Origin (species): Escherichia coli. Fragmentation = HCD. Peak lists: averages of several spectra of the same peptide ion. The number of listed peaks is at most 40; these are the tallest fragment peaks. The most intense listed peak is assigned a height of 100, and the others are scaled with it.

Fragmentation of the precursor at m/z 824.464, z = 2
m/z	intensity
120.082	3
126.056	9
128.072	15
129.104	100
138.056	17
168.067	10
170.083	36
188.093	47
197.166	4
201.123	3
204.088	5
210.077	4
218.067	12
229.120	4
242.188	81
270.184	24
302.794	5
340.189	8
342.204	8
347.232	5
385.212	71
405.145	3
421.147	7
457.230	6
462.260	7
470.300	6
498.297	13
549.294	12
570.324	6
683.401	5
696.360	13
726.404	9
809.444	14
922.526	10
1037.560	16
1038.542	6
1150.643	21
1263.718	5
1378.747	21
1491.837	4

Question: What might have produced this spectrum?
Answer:
1) (+57.02)-VLDIIDILFSDTVK [very strong, 99%]

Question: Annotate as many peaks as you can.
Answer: y(3)+ 347.232 | y(4)+ 462.260 | y(5)+ 549.294 | y(6)+ 696.360 | y(7)+ 809.444 | y(8)+ 922.526 | y(9)+ 1037.560 | y(10)+ 1150.643 | y(11)+ 1263.718 | y(12)+ 1378.747 | y(13)+ 1491.837 | b(2)+ 270.184 | b(3)+ 385.212 | b(4)+ 498.297 | b(6)+ 726.404 | a(1)+ 129.104 | a(2)+ 242.188 | a(4)+ 470.300 | int. TV 201.123 | int. LD 229.120 | int. LDI 342.204 | int. DIID 457.230 | immonium F 120.082

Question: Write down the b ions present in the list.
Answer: b2, b3, b4 and b6.

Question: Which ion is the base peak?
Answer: Peak m/z 129.104 -> a(1)+: the first residue (V), charge 1+, minus CO.